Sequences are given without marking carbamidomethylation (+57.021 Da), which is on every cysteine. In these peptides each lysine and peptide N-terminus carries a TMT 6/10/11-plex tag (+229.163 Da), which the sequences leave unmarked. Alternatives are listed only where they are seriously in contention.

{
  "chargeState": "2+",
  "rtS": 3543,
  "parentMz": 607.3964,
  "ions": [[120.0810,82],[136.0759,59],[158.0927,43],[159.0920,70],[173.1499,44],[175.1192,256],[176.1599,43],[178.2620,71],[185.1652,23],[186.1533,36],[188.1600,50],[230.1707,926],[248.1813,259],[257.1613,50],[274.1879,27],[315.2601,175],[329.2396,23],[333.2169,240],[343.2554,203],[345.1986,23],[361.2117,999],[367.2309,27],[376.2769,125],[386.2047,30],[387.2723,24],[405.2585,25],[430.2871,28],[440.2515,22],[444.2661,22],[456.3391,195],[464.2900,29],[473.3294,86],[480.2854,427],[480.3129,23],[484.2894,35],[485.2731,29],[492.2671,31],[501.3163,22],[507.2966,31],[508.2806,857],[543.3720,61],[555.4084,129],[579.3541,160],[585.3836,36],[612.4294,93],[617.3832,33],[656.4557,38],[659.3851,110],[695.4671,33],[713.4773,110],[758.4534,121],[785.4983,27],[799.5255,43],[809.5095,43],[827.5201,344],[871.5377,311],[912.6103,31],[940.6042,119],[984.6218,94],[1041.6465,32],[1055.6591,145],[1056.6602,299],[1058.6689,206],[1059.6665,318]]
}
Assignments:
mz,ion
175.12,y1 +R
274.19,y2 +V
387.27,y3 +L
501.32,y4 +N
659.39,y6 +GT
758.45,y7 +V
871.54,y8 +L
343.26,b1 +I
456.34,b2 +L
555.41,b3 +V
612.43,b4 +G
713.48,b5 +T
827.52,b6 +N
940.60,b7 +L
158.09,y1-NH3
257.16,y2-NH3
484.29,y4-NH3
695.47,b5-H2O
809.51,b6-H2O
315.26,a1
799.53,a6
912.61,a7
386.20,GTNL internal
230.17,whole tag
Sequences that fit: {"ILVGTNLVR": "99%"}
Mods: only the fixed ones
Calculated monoisotopic mass: 1212.7757 Da
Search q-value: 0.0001
Measured neutral mass: 1212.778 Da
Order not shown by the fragments: none

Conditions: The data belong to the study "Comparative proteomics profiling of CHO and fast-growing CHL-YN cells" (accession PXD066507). The material is from Cricetulus griseus. Recorded for this sample: tmt channels: CHO-K1-IgG cells, CHL-YN-IgG cells, lung tissue (triplicates); fraction: 24. The protease used was trypsin. Acquisition details: instrument Orbitrap Fusion Lumos, fragmentation HCD.